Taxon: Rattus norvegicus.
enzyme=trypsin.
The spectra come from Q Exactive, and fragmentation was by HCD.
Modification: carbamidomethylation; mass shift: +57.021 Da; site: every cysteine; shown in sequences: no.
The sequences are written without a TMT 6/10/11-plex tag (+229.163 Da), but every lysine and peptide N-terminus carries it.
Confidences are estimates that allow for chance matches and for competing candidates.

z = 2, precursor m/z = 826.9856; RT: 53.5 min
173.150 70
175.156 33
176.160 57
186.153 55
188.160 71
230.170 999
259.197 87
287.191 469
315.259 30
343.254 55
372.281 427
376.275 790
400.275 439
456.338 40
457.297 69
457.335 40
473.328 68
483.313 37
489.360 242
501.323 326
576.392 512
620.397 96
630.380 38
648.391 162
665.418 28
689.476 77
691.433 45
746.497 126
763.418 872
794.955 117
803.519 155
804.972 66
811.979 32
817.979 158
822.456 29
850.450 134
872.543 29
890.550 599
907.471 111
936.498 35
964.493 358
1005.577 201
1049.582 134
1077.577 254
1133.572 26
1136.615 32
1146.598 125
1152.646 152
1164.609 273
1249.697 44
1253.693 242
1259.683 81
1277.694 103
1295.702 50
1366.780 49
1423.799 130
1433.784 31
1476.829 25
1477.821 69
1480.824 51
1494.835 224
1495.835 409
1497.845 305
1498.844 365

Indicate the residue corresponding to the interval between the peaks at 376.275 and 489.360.
With a residue mass of 113.084, leucine or isoleucine (L/I) matches the gap of 113.085.

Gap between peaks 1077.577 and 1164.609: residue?
The step is 87.032; serine (S) has residue mass 87.032 and matches it.

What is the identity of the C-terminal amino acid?
It is lysine (K).

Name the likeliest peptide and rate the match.
GITFDSGGISIK (99%)

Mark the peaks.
{"y1": 376.275, "y2": 489.360, "y3": 576.392, "y4": 689.476, "y5": 746.497, "y6": 803.519, "y7": 890.550, "y8": 1005.577, "y9": 1152.646, "y10": 1253.693, "y11": 1366.780, "b1": 287.191, "b2": 400.275, "b3": 501.323, "b4": 648.391, "b5": 763.418, "b6": 850.450, "b7": 907.471, "b8": 964.493, "b9": 1077.577, "b10": 1164.609, "b11": 1277.694, "y7-H2O": 872.543, "b3-H2O": 483.313, "b4-H2O": 630.380, "b10-H2O": 1146.598, "b11-H2O": 1259.683, "a1": 259.197, "a2": 372.281, "a3": 473.328, "a4": 620.397, "a6": 822.456, "a8": 936.498, "a9": 1049.582, "a10": 1136.615, "a11": 1249.697, "prec-H2O^2+": 817.979, "cleaved tag": 230.170}

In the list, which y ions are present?
y1, y2, y3, y4, y5, y6, y7, y8, y9, y10 and y11.

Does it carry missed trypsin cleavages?
Missed sites: 0.

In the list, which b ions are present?
b1, b2, b3, b4, b5, b6, b7, b8, b9, b10 and b11.

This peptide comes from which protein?
Cytosol aminopeptidase (Lap3, Q68FS4), residues 283 to 294.